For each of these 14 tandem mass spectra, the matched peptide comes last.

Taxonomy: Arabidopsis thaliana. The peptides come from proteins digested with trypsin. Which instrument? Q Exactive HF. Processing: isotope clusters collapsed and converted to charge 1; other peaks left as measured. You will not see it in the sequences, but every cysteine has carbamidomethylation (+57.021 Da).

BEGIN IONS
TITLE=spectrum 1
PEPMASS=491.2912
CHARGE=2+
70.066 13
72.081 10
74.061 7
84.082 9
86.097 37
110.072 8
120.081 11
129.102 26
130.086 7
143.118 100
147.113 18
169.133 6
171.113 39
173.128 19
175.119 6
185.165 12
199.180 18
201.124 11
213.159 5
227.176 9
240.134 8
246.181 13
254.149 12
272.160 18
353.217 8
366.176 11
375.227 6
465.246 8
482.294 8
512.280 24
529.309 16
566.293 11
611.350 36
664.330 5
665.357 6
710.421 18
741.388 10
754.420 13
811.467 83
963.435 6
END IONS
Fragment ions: imm(V) (72.08) | imm(T) (74.06) | imm(K-NH3) (84.08) | imm(L/I) (86.10) | imm(H) (110.07) | y1-H2O (129.10) | y1-NH3 (130.09) | a2 (143.12) | y1 (147.11) | b2 (171.11) | int TV-CO (173.13) | int TV (201.12) | y2 (246.18) | b3-H2O (254.15) | b3 (272.16) | b4-H2O (353.22) | int VHE (366.18) | y3 (375.23) | int VVHE (465.25) | y4 (512.28) | y5 (611.35) | y6 (710.42) | y7 (811.47)
Match: GITVVHEVK
P(correct): 99%
Other possibilities: none
Measured neutral mass: 980.568 Da

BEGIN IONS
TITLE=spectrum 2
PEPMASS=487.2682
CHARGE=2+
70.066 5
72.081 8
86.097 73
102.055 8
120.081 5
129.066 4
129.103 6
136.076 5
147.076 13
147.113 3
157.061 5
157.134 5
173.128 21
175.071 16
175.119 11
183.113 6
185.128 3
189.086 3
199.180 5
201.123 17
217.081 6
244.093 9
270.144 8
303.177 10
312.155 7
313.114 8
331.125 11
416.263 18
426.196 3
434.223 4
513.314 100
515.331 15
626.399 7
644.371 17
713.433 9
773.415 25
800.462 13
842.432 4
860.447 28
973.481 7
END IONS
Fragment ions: imm(V) (72.08) | imm(L/I) (86.10) | imm(E) (102.06) | a2 (173.13) | y1 (175.12) | b2-H2O (183.11) | int SE-CO (189.09) | b2 (201.12) | int SE (217.08) | y2 (303.18) | b3-H2O (312.16) | y3 (416.26) | y4 (515.33) | y5 (644.37) | y6 (773.42) | y7-H2O (842.43) | y7 (860.45)
Match: LSEEVLQR
P(correct): 99%
Other possibilities: none
Measured neutral mass: 972.522 Da

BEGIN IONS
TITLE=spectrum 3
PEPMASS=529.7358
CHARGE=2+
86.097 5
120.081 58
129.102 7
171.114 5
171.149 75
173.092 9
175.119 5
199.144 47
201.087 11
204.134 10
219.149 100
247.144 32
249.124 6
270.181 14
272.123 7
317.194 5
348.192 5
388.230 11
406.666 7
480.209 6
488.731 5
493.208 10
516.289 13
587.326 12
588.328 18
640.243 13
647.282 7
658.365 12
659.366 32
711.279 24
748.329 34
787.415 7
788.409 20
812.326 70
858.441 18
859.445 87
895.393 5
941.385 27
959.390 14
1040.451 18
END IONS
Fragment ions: imm(F) (120.08) | y1-H2O (129.10) | int TA (173.09) | y2 (204.13) | a2 (219.15) | b2 (247.14) | int FT (249.12) | b3 (348.19) | y7(2+) (406.67) | y4 (493.21) | y5 (640.24) | y6-CH4SO (647.28) | y6 (711.28) | y7-CH4SO (748.33) | y7 (812.33) | y8-CH4SO (895.39) | y8-H2O (941.39) | y8 (959.39)
Match: VFTAM(+15.99)CEGK
P(correct): 99%
Other possibilities: none
Measured neutral mass: 1057.457 Da

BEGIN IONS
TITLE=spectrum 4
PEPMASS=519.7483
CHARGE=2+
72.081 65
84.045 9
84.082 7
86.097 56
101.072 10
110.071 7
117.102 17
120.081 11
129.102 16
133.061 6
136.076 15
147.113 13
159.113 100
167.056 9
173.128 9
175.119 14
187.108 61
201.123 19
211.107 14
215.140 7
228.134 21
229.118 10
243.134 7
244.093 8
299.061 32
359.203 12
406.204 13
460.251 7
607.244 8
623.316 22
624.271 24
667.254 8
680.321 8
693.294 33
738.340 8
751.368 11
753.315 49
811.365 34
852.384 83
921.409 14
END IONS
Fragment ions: imm(V) (72.08) | imm(E-H2O) (84.05) | imm(K-NH3) (84.08) | imm(Q) (101.07) | imm(F) (120.08) | y1-H2O (129.10) | y1 (147.11) | b2-NH3 (211.11) | b2 (228.13) | y5 (680.32) | y6 (811.37) | y7-H2O (921.41)
Match: VQMEEQFK
P(correct): 90%
Other possibilities: none
Measured neutral mass: 1037.482 Da

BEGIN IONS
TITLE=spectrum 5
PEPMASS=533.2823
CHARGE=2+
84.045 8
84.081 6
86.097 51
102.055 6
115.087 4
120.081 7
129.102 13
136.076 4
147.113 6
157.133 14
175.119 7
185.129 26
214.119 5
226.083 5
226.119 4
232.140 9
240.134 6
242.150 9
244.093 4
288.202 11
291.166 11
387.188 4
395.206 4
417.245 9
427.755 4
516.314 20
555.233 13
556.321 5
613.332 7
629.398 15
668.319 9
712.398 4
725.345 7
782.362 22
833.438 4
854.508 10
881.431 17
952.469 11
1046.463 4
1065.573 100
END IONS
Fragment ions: imm(L/I) (86.10) | imm(Y) (136.08) | a2 (157.13) | y1 (175.12) | b2 (185.13) | y2 (232.14) | y3 (395.21) | y4 (555.23) | y5 (668.32) | y6 (782.36) | y7 (881.43) | y8 (952.47)
Match: IAVNICYGR
P(correct): 90%
Other possibilities: none
Measured neutral mass: 1064.550 Da

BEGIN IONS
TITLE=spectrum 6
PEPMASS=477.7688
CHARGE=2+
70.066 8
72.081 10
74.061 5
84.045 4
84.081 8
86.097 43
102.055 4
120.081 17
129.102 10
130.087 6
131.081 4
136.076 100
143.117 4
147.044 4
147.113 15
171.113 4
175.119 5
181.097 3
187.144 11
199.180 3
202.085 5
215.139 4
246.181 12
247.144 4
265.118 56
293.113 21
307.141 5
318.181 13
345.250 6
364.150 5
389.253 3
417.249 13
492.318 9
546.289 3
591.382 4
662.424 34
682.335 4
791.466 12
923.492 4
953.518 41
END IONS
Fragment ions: imm(V) (72.08) | imm(E-H2O) (84.05) | imm(K-NH3) (84.08) | imm(E) (102.06) | imm(F) (120.08) | y1-H2O (129.10) | y1-NH3 (130.09) | imm(Y) (136.08) | int AV-CO (143.12) | y1 (147.11) | int AV (171.11) | y2 (246.18) | int VF (247.14) | a2 (265.12) | b2 (293.11) | int AVF (318.18) | y3 (345.25) | b3 (364.15) | int AVFV (417.25) | y4 (492.32) | y5 (591.38) | y6 (662.42) | y7 (791.47)
Match: YEAVFVVK
P(correct): 99%
Other possibilities: none
Measured neutral mass: 953.523 Da

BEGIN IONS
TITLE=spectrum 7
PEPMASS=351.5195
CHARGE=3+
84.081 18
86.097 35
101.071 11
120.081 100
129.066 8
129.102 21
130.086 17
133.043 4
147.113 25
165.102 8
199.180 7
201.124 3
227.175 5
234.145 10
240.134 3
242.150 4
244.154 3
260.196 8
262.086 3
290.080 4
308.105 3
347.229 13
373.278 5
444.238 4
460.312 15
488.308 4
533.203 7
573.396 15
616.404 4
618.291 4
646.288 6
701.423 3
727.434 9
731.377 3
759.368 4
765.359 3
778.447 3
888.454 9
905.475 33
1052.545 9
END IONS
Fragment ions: imm(K-NH3) (84.08) | imm(L/I) (86.10) | imm(F) (120.08) | y1-H2O (129.10) | y1-NH3 (130.09) | imm(C(cam)) (133.04) | y1 (147.11) | int LL-CO (199.18) | int LL (227.18) | y2 (260.20) | int CE-CO (262.09) | int CE (290.08) | b2 (308.11) | y3 (373.28) | y7-H2O(2+) (444.24) | y4 (488.31) | int CEKD (533.20) | y5 (616.40) | y6-H2O (727.43) | y7-NH3 (888.45) | y7 (905.48) | parent (1052.55)
Match: FCEKDLLK
P(correct): 99%
Other possibilities: none
Measured neutral mass: 1051.537 Da

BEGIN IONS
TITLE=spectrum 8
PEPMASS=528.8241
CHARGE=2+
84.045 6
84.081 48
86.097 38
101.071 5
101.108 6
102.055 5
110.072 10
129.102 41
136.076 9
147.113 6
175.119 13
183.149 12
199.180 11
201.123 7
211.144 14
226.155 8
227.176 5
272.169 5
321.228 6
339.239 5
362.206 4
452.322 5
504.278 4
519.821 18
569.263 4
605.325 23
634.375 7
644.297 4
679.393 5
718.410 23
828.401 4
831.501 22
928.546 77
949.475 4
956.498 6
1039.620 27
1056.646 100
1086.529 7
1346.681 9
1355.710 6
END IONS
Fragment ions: imm(E-H2O) (84.05) | imm(K-NH3) (84.08) | imm(L/I) (86.10) | a1 (101.11) | imm(E) (102.06) | y1 (175.12) | int PL-CO (183.15) | int LI-CO (199.18) | int TV (201.12) | int PL (211.14) | b2 (226.16) | int LI (227.18) | b3-H2O (321.23) | b3 (339.24) | b4 (452.32) | y4 (504.28) | parent-H2O(2+) (519.82) | y5 (605.33) | y6 (718.41) | y7 (831.50) | y8 (928.55) | parent (1056.65)
Match: KPLITTVER
P(correct): 99%
Other possibilities: none
Measured neutral mass: 1055.634 Da

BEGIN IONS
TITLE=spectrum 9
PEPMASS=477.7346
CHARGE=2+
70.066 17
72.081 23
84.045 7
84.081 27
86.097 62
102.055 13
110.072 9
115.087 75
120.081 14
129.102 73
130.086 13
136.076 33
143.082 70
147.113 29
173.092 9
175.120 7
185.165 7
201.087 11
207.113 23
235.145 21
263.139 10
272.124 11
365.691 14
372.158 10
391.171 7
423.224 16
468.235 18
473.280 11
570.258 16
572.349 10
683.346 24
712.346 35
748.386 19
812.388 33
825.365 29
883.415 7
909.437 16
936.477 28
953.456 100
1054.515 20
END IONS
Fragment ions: imm(E-H2O) (84.05) | imm(K-NH3) (84.08) | imm(L/I) (86.10) | imm(E) (102.06) | a2 (115.09) | imm(F) (120.08) | y1-H2O (129.10) | y1-NH3 (130.09) | b2 (143.08) | y1 (147.11) | b3 (272.12) | y3 (423.22) | y4 (570.26) | y5 (683.35) | y6-CH4SO (748.39) | y6 (812.39) | y7 (883.42)
Match: AAELM(+15.99)FEK
P(correct): 99%
Other possibilities: none
Measured neutral mass: 953.455 Da

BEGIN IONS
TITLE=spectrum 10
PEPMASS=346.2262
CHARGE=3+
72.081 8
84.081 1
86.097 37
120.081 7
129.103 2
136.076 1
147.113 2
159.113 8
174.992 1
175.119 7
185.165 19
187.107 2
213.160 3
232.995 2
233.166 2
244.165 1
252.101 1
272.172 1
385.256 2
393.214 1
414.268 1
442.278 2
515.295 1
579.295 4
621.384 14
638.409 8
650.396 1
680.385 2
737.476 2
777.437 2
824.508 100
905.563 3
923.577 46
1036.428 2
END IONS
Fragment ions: imm(V) (72.08) | imm(L/I) (86.10) | int VS-CO (159.11) | y1 (175.12) | a2 (185.17) | int VS (187.11) | b2 (213.16) | y3 (385.26) | y5-NH3 (621.38) | y5 (638.41) | y6 (737.48) | y7 (824.51) | y8-H2O (905.56) | y8 (923.58)
Match: LVSVPRPIR
P(correct): 99%
Other possibilities: none
Measured neutral mass: 1035.657 Da

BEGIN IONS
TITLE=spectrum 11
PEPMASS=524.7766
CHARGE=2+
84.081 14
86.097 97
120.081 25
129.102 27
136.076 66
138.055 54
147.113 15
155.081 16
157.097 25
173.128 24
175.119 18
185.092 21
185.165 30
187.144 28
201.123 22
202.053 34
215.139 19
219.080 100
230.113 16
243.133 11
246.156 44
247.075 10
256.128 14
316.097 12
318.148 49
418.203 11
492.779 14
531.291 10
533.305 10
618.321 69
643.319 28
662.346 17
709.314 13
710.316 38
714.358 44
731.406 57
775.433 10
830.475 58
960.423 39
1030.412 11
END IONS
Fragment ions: imm(L/I) (86.10) | b2-CH4SO (155.08) | int LS-CO (173.13) | y1 (175.12) | int LS (201.12) | b2 (219.08) | y2 (246.16) | b3 (318.15) | y4 (418.20) | parent-CH4SO(2+) (492.78) | y5 (531.29) | y6 (618.32) | y7 (731.41) | y8 (830.48)
Match: AM(+15.99)VLSLGDAR
P(correct): 99%
Other possibilities: none
Measured neutral mass: 1047.539 Da

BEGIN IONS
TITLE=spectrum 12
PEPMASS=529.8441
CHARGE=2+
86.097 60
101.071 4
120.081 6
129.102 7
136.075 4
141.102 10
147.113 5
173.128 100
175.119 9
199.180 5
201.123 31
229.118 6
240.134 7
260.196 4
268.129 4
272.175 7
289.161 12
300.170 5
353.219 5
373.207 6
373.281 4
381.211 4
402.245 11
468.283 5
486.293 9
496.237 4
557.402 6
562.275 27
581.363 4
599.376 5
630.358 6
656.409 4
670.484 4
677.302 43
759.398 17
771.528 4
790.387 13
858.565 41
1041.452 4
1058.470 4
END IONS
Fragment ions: imm(L/I) (86.10) | y1-H2O (129.10) | y1 (147.11) | a2 (173.13) | b2 (201.12) | y2 (260.20) | int STIA (373.21) | y3 (373.28) | y5 (557.40) | y6 (670.48) | y7 (771.53) | y8 (858.57)
Match: TVSTIALILK
P(correct): 99%
Other possibilities: none
Measured neutral mass: 1057.674 Da

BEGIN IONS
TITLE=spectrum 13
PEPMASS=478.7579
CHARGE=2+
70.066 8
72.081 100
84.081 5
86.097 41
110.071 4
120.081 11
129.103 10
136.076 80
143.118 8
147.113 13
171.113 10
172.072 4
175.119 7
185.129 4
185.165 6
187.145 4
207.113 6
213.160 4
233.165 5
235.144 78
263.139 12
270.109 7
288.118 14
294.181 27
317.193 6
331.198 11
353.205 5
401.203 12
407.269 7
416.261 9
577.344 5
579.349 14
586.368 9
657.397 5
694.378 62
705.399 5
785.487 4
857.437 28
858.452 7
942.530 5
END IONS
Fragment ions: imm(V) (72.08) | imm(K-NH3) (84.08) | imm(L/I) (86.10) | imm(F) (120.08) | y1-H2O (129.10) | imm(Y) (136.08) | y1 (147.11) | int AL (185.13) | a2 (235.14) | b2 (263.14) | int DTA-H2O (270.11) | int DTA (288.12) | y2 (294.18) | int DTAL (401.20) | y3 (407.27) | y5 (579.35) | y6 (694.38) | y7 (857.44)
Match: VYDTALFK
P(correct): 99%
Other possibilities: none
Measured neutral mass: 955.501 Da

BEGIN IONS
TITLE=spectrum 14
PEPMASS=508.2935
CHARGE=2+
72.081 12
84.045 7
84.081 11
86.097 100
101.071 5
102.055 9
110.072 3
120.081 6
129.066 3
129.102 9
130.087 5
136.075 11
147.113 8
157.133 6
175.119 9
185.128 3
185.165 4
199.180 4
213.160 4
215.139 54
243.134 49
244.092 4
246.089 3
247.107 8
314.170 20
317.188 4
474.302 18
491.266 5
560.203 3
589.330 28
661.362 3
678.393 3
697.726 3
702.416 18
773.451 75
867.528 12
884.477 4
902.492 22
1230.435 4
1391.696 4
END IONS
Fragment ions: imm(V) (72.08) | imm(E-H2O) (84.05) | imm(L/I) (86.10) | imm(E) (102.06) | int AI-CO (157.13) | y1 (175.12) | int AI (185.13) | int LV-CO (185.17) | int LV (213.16) | a2 (215.14) | b2 (243.13) | b3 (314.17) | y4 (474.30) | y5 (589.33) | y6 (702.42) | y7 (773.45) | y8-H2O (884.48) | y8 (902.49)
Match: IEAIDSLVR
P(correct): 99%
Other possibilities: none
Measured neutral mass: 1014.572 Da